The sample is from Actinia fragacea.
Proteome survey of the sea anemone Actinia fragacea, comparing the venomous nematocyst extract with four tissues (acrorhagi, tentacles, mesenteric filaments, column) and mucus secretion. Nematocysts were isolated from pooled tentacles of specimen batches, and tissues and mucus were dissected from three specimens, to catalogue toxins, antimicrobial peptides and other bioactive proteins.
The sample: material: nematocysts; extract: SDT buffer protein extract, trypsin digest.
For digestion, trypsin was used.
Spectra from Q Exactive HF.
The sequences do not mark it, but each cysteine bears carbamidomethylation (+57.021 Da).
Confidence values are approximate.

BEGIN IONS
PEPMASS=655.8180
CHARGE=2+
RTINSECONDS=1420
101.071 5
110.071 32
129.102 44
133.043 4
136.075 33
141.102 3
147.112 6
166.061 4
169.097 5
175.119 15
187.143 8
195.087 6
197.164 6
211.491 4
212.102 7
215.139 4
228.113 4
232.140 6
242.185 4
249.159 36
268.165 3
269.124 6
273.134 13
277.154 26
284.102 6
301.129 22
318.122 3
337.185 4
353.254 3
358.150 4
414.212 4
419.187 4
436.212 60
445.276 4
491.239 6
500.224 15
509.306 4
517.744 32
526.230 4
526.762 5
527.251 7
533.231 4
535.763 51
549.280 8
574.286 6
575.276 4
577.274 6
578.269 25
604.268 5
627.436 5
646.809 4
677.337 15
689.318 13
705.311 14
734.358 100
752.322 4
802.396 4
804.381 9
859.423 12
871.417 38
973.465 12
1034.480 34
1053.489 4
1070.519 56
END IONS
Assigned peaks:
ion	m/z
y1	175.119
y4	491.239
y5	578.269
y6	677.337
y7	734.358
y8	871.417
y8^2+	436.212
y9	1034.480
y9^2+	517.744
y10^2+	574.286
b2	277.154
b4	577.274
y2-17	318.122
a2	249.159
a4	549.280
precursor-18^2+	646.809
internal HG	195.087
internal YH-28	273.134
internal YH	301.129
internal YHG	358.150
internal IYH	414.212
immonium H	110.071
immonium C(cam)	133.043
immonium Y	136.075
Proposed sequence: YIYHGVSGVCR (confidence 0.99)
Modified residues: only the fixed ones; Monoisotopic mass: 1309.6237 Da; Mass error: -1.7 ppm; Matched intensity: 59%; Bonds covered: 8 of 10; Measured neutral mass: 1309.621 Da; Specificity: one end was not made by the enzyme; Residues the ladder does not order: G8-C10